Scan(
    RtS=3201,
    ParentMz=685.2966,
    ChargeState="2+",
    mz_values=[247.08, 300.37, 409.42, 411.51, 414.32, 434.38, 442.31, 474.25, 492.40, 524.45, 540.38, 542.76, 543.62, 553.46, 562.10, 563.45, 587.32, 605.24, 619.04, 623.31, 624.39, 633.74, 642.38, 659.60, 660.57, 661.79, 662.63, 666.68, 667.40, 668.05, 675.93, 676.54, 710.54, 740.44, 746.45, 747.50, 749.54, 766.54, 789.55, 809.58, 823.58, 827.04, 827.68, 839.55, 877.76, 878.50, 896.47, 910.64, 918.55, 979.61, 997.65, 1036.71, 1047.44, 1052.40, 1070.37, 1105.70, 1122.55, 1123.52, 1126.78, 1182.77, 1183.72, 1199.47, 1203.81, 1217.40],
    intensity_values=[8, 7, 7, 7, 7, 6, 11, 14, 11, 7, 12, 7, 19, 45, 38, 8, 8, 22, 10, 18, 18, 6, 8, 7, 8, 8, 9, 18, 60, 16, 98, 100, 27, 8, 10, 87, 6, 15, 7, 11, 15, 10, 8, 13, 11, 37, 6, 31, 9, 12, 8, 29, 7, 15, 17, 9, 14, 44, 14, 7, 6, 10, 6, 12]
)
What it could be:
1. DMSGTMGFNEFK(+6) (0.99)
Modifications: a heavy SILAC label on K12
Elemental formula: C52[13C]6H86N14O20S2
Mass error: +0.1 ppm
Bonds covered: 7 of 11
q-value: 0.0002
Precursor neutral mass: 1368.579 Da
Order taken from the database: D1-M2, G7-E10
Ions assigned: 676.54 is prec-H2O++; 747.50 is y6+; 553.46 is y10-H2O++; 1123.52 is y10+; 562.10 is y10++; 878.50 is y7+; 1036.71 is y9+; 605.24 is b6-H2O+; 623.31 is b6+; 1070.37 is b10+; 1052.40 is b10-H2O+; 474.25 is b5-H2O+; 1217.40 is b11+; 979.61 is y8+; 492.40 is b5+; 1199.47 is b11-H2O+; 247.08 is b2+; 411.51 is y3-H2O+; 300.37 is y2+

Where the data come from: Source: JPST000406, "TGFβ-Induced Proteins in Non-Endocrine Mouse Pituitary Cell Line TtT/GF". The specimen is from Mus musculus. Sample details: strain: TtT/GF; material: cultured cells; silac mix: vehicle (light) and TGFβ (heavy); fraction: fraction 2. The digest was prepared with trypsin. The experiment used LTQ Orbitrap as its mass spectrometer. Fragment masses are of low resolution, good to about 0.5 m/z.